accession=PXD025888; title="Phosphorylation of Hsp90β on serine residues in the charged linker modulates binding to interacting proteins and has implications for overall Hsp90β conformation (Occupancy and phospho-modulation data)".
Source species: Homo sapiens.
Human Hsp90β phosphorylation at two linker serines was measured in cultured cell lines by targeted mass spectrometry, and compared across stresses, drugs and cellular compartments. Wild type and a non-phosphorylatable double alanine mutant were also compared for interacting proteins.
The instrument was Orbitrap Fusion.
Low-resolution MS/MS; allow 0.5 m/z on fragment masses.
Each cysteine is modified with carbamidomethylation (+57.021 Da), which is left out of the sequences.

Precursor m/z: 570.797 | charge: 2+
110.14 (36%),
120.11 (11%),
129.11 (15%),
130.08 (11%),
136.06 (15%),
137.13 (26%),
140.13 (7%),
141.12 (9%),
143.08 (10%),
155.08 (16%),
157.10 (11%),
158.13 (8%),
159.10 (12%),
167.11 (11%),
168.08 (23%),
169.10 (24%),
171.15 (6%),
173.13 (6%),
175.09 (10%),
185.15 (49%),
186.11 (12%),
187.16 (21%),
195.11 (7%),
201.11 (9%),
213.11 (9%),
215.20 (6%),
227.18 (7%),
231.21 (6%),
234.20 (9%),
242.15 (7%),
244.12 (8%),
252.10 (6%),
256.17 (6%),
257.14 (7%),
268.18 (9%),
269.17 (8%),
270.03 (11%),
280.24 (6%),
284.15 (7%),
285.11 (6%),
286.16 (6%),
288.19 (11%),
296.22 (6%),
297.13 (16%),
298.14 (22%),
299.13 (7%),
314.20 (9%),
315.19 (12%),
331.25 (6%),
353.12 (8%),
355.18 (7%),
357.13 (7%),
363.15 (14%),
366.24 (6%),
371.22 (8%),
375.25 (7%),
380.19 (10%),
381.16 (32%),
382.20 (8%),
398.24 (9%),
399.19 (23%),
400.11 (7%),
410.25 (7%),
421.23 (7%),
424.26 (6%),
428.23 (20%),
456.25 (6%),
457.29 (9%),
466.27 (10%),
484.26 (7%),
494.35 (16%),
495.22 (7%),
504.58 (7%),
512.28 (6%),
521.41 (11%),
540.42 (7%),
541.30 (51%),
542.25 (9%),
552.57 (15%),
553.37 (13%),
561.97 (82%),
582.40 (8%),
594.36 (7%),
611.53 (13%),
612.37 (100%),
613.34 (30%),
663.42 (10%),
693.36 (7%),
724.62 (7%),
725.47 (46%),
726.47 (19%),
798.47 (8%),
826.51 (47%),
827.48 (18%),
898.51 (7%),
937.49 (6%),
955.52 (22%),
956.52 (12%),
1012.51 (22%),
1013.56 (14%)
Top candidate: QGETLALNER(+10.01)
Confidence: confident, 99%
PTMs: a heavy SILAC label on R10
Molecular formula: C40[13C]6H79N11[15N]4O18
Calculated monoisotopic mass: 1139.5810 Da
Matched intensity: 50%
Cleavages seen: 9 of 9
Assigned peaks: 185.15 (y1) | 314.20 (y2) | 428.23 (y3) | 541.30 (y4) | 612.37 (y5) | 725.47 (y6) | 826.51 (y7) | 955.52 (y8) | 1012.51 (y9) | 186.11 (b2) | 315.19 (b3) | 167.11 (y1-18) | 296.22 (y2-18) | 410.25 (y3-18) | 594.36 (y5-18) | 937.49 (y8-18) | 169.10 (b2-17) | 298.14 (b3-17) | 398.24 (b4-18) | 399.19 (b4-17) | 512.28 (b5-17) | 582.40 (b6-18) | 168.08 (b2-18 or y1-17) | 297.13 (b3-18 or y2-17) | 561.97 (p-18^2+) | 400.11 (b4-17 isotope) | 542.25 (y4 isotope) | 613.34 (y5 isotope) | 726.47 (y6 isotope) | 1013.56 (y9 isotope)